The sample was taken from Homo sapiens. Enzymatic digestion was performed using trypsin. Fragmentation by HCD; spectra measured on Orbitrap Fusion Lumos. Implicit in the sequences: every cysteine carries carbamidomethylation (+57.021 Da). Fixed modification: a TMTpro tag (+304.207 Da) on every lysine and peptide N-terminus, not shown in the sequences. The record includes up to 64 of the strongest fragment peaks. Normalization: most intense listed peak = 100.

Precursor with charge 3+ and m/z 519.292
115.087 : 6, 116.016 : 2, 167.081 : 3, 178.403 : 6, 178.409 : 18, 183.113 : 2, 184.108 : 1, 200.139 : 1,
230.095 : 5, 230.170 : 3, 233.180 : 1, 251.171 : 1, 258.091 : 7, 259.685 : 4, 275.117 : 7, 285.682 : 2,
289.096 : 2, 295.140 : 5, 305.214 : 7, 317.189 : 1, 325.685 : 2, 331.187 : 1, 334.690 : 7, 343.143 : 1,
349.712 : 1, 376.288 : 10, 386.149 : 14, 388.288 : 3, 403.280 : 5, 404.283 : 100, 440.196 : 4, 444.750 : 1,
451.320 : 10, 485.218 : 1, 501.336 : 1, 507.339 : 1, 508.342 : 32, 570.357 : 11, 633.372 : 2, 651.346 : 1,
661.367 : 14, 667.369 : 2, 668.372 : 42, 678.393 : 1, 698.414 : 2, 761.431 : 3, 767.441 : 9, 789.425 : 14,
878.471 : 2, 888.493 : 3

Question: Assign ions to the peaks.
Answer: 404.283 (b1), 668.372 (y3), 508.342 (y2), 789.425 (b4), 661.367 (b3), 386.149 (PCQ internal), 376.288 (a1), 451.320 (y1), 767.441 (y4), 334.690 (y3++), 258.091 (PC internal), 305.214 (intact tag), 230.095 (PC-CO internal), 761.431 (a4), 888.493 (b5), 289.096 (CQ internal), 633.372 (a3), 878.471 (y5-NH3), 651.346 (y3-NH3), 485.218 (PCQV internal), 501.336 (b2)

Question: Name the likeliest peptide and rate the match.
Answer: {"VPCQVCGK": "confident"}

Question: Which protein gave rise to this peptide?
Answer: POZ-, AT hook-, and zinc finger-containing protein 1 (PATZ1, Q9HBE1), residues 468 to 475.